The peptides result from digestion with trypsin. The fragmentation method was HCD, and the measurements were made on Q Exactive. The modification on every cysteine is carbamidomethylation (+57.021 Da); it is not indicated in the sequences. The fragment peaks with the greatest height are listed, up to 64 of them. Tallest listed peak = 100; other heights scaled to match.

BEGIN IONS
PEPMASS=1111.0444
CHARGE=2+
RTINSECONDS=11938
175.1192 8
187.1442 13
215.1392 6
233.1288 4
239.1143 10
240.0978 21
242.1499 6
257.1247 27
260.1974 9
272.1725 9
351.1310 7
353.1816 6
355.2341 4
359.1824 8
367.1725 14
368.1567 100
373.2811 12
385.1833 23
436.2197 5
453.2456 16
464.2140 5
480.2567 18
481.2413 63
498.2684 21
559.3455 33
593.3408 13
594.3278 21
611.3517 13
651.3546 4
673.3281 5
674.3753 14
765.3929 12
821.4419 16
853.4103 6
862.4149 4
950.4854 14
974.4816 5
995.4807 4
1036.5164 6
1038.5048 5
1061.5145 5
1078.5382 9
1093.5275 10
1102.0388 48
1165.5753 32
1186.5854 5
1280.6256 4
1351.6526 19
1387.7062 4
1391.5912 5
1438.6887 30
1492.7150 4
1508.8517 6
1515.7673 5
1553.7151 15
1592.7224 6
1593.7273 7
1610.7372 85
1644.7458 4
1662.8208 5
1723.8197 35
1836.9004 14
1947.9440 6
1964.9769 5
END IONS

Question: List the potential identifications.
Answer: QQQLLGDSWSQEFDGELIK
Probability: 99%
Competing matches: none close

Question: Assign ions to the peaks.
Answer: 260.1974 (y2 +IK); 373.2811 (y3 +L); 559.3455 (y5 +GE); 674.3753 (y6 +D); 821.4419 (y7 +F); 950.4854 (y8 +E); 1078.5382 (y9 +Q); 1165.5753 (y10 +S); 1351.6526 (y11 +W); 1438.6887 (y12 +S); 1553.7151 (y13 +D); 1610.7372 (y14 +G); 1723.8197 (y15 +L); 862.4149 (y15++); 1836.9004 (y16 +L); 1964.9769 (y17 +Q); 257.1247 (b2 +QQ); 385.1833 (b3 +Q); 498.2684 (b4 +L); 611.3517 (b5 +L); 1061.5145 (y9-NH3); 1592.7224 (y14-H2O); 1947.9440 (y17-NH3); 239.1143 (b2-H2O); 240.0978 (b2-NH3); 367.1725 (b3-H2O); 368.1567 (b3-NH3); 480.2567 (b4-H2O); 481.2413 (b4-NH3); 593.3408 (b5-H2O); 594.3278 (b5-NH3); 765.3929 (b7-H2O); 853.4103 (b8-NH3); 1038.5048 (b9-H2O); 1644.7458 (b14-H2O); 1102.0388 (precursor-H2O++); 242.1499 (internal QL); 355.2341 (internal QLL); 1593.7273 (y14-H2O 13C)

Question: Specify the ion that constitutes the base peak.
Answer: mz=368.1567; ion=b3-NH3; description=the first 3 residues (QQQ), charge 1+ after loss of ammonia